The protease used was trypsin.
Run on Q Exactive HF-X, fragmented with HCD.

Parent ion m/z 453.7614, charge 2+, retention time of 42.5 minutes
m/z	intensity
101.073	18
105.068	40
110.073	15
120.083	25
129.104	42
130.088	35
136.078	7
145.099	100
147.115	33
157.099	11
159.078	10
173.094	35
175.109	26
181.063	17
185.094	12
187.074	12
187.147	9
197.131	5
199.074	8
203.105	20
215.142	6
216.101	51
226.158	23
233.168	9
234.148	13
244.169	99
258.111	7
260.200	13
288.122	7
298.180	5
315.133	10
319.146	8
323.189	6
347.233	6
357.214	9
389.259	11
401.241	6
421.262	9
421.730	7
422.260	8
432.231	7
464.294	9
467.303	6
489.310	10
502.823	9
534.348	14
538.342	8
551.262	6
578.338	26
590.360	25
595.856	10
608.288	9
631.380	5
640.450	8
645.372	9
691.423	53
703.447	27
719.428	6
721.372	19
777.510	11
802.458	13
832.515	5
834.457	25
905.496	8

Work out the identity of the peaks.
101.073 (immonium Q), 120.083 (immonium F), 129.104 (y1-H2O), 130.088 (y1-NH3), 147.115 (y1), 199.074 (b2-NH3), 216.101 (b2), 260.200 (y2), 319.146 (int. NGF), 389.259 (y3-H2O), 432.231 (int. INGF), 464.294 (y4), 578.338 (y5), 691.423 (y6), 802.458 (y7-NH3)

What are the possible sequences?
SQINGFLK [98%]
Apparently also in the isolation window: TTLTAAISK, charge 2, m/z 453.27; its peaks: 203.105 (b2), 234.148 (y2), 347.233 (y3), 489.310 (y5), 590.360 (y6), 703.447 (y7)